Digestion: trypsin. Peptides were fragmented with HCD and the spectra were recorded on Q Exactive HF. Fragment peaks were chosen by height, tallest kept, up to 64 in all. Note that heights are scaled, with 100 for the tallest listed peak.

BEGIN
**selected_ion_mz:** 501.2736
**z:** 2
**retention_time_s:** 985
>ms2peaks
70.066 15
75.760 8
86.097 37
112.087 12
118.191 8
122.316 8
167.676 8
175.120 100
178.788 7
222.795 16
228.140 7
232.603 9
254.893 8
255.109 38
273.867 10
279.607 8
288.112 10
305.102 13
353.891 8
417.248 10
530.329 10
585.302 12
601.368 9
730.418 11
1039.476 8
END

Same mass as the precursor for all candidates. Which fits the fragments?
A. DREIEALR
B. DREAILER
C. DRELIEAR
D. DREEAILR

B, sequence DREAILER. Ion types: b and y; matched: 3 for A, 6 for B, 3 for C and 3 for D.

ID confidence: 0.99
Fragment ions: 86.10 (immonium L/I), 112.09 (immonium R-NH3), 175.12 (y1), 255.11 (b2-NH3), 417.25 (y3), 530.33 (y4), 585.30 (b5), 601.37 (y5), 730.42 (y6)